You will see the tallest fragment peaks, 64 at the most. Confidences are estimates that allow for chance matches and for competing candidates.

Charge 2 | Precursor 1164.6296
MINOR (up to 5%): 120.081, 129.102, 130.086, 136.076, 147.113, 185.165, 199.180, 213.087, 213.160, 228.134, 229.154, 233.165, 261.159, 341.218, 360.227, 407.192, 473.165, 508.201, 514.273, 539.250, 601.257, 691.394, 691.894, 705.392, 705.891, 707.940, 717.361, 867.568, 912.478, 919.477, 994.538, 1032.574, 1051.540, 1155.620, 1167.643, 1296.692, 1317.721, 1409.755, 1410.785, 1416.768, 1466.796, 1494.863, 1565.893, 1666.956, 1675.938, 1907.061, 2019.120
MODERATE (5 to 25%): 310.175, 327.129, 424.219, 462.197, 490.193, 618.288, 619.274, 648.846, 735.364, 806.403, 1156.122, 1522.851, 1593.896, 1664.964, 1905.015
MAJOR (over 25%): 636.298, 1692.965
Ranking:
- IINNTENLVRELLAVPDNYK: 99%
Protein: Phosphoserine aminotransferase (PSAT1, Q9Y617); Protein's organism: Homo sapiens; Measured neutral mass: 2327.245 Da
Fragment matches: 129.102 = y1-H2O | 130.086 = y1-NH3 | 136.076 = Y immonium | 147.113 = y1 | 185.165 = internal LV-CO | 199.180 = a2 | 213.087 = internal PD | 213.160 = internal LV | 228.134 = internal IN | 310.175 = y2 | 327.129 = internal PDN | 341.218 = b3 | 407.192 = y3-NH3 | 424.219 = y3 | 490.193 = internal PDNY | 539.250 = y4 | 618.288 = y5-H2O | 619.274 = y5-NH3 | 636.298 = y5 | 648.846 = b11++ | 705.392 = b12++ | 705.891 = b12++ isotope | 717.361 = y6-H2O | 735.364 = y6 | 806.403 = y7 | 912.478 = b8 | 919.477 = y8 | 994.538 = y17++ | 1032.574 = y9 | 1051.540 = y18++ | 1155.620 = precursor-H2O++ | 1156.122 = precursor-NH3++ | 1167.643 = b10 | 1296.692 = b11 | 1317.721 = y11 | 1409.755 = b12 | 1416.768 = y12 | 1494.863 = a13 | 1522.851 = b13 | 1565.893 = a14 | 1593.896 = b14 | 1664.964 = a15 | 1675.938 = b15-NH3 | 1692.965 = b15 | 1905.015 = b17 | 2019.120 = b18

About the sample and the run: The sample derives from Homo sapiens. Protein cleavage by trypsin. How were the ions fragmented? By HCD.